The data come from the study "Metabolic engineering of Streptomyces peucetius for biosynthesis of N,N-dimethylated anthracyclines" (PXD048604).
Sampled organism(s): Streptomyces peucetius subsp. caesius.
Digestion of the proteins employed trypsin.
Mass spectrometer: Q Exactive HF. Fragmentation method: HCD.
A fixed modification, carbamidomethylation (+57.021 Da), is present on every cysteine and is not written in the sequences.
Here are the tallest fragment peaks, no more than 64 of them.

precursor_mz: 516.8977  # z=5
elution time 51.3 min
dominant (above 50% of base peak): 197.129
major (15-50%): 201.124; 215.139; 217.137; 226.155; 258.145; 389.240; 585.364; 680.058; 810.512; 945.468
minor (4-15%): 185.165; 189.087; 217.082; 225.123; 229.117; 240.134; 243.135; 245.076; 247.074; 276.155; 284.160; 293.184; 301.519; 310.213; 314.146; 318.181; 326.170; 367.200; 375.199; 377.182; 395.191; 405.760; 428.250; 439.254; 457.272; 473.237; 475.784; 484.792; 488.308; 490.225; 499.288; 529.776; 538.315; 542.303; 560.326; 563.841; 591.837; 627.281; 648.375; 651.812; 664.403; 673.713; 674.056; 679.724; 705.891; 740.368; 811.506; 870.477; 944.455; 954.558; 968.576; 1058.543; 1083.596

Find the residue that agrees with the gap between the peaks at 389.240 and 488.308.
The gap equals 99.068 and corresponds to valine (V), which has a residue mass of 99.068.

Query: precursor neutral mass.
M = (m/z − 1.00728) × 5 = 2579.452 Da.

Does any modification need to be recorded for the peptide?
No reportable modification.

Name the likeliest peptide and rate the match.
ELTSLGLKEAKDLVDGTPKPVLEK, confident

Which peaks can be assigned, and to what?
276.155 (y2); 389.240 (y3); 488.308 (y4); 585.364 (y5); 293.184 (y5^2+); 810.512 (y7); 405.760 (y7^2+); 968.576 (y9); 484.792 (y9^2+); 1083.596 (y10); 542.303 (y10^2+); 591.837 (y11^2+); 648.375 (y12^2+); 705.891 (y13^2+); 679.724 (y19^3+); 243.135 (b2); 258.145 (y2-H2O); 475.784 (y9-H2O^2+); 225.123 (b2-H2O); 326.170 (b3-H2O); 215.139 (a2); 310.213 (internal PVL); 428.250 (internal GLKE); 439.254 (internal PVLE); 664.403 (internal PKPVLE); 680.058 (y19^3+ 13C)
Likely also present: LMDELGFLHDAER, charge 3, m/z 515.92; its peaks: 375.199 (y3); 490.225 (y4); 627.281 (y5); 740.368 (y6); 944.455 (y8)